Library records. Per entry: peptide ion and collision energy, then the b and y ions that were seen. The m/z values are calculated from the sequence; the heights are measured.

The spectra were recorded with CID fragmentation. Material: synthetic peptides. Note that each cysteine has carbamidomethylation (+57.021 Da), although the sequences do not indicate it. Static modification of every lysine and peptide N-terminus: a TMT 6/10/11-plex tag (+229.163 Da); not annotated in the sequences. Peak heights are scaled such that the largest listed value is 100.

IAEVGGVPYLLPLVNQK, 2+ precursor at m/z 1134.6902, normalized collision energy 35
376.28	5	y1
414.29	3	b2
504.33	1	y2
543.33	16	b3
618.38	9	y3
642.40	4	b4
658.91	12	y9(2+)
699.42	4	b5
707.44	2	y10(2+)
717.45	3	y4
756.45	33	b6
756.97	14	y11(2+)
785.48	2	y12(2+)
830.53	2	y5
855.51	81	b7
863.53	2	y14(2+)
927.58	53	y6
952.57	5	b8
963.57	4	y16(2+)
1040.67	14	y7
1115.63	10	b9
1153.75	4	y8
1228.71	18	b10
1316.81	3	y9
1341.80	30	b11
1413.87	100	y10
1512.94	5	y11
1551.93	2	b13
1569.96	4	y12
1626.98	16	y13
1651.00	2	b14
1726.05	3	y14
1855.09	2	y15
1893.10	2	b16
1926.13	8	y16

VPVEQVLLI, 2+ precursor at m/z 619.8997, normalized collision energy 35
245.19	33	y2
782.46	17	b5
881.53	50	b6
994.61	100	b7

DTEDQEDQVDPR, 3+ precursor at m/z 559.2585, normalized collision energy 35
175.12	7	y1
272.17	100	y2
307.67	5	y5(2+)
345.20	7	b1
365.18	12	y6(2+)
387.20	55	y3
429.70	9	y7(2+)
446.24	5	b2
486.27	46	y4
493.73	7	y8(2+)
551.24	70	y9(2+)
575.29	20	b3
614.33	16	y5
615.77	4	y10(2+)
690.31	9	b4
729.35	16	y6
818.37	21	b5
858.40	9	y7
947.42	18	b6
1062.44	2	b7
1190.50	2	b8

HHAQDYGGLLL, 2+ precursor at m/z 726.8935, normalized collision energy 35
367.23	2	b1
409.71	3	b5(2+)
491.24	6	b6(2+)
504.29	6	b2
519.75	5	b7(2+)
548.26	64	b8(2+)
575.33	4	b3
604.80	100	b9(2+)
635.38	5	y6
661.35	68	b10(2+)
703.38	3	b4
818.41	11	b5
878.46	1	y8
981.47	5	b6
1038.50	2	b7
1086.56	1	y10
1095.52	2	b8
1208.60	4	b9

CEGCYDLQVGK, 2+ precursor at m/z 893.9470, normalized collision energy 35
376.28	8	y1
390.20	10	b1
433.30	31	y2
519.24	18	b2
532.37	23	y3
576.26	5	b3
660.42	12	y4
736.30	13	b4
773.51	81	y5
899.36	4	b5
1014.39	100	b6
1051.60	9	y7
1127.47	15	b7
1211.63	5	y8
1255.53	27	b8
1268.65	22	y9
1354.60	18	b9
1397.69	7	y10
1411.62	6	b10

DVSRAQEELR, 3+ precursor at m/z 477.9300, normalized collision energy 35
175.12	20	y1
273.65	4	y4(2+)
288.20	42	y2
337.68	1	y5(2+)
344.20	17	b4(2+)
345.20	30	b1
373.20	2	y6(2+)
379.72	6	b5(2+)
417.25	17	y3
443.75	7	b6(2+)
444.27	24	b2
451.25	7	y7(2+)
494.76	13	y8(2+)
508.27	38	b7(2+)
531.30	10	b3
544.30	66	y9(2+)
546.29	18	y4
572.79	100	b8(2+)
629.34	40	b9(2+)
674.35	9	y5
687.40	1	b4
745.38	14	y6
1144.58	1	b8

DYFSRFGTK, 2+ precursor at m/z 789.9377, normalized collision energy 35
345.20	5	b1
376.28	4	y1
508.26	2	b2
534.34	3	y3
602.30	1	b8(2+)
617.84	100	y8(2+)
655.33	2	b3
681.41	7	y4
742.36	2	b4
898.46	4	b5
924.55	2	y6
1071.61	2	y7
1203.60	2	b8
1234.68	6	y8

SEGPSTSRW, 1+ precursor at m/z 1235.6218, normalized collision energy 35
446.24	6	b2
448.23	1	y3
503.27	3	b3
687.35	3	b5
733.36	6	y6
788.40	5	b6
790.38	100	y7
875.43	5	b7
919.43	3	y8
1031.53	37	b8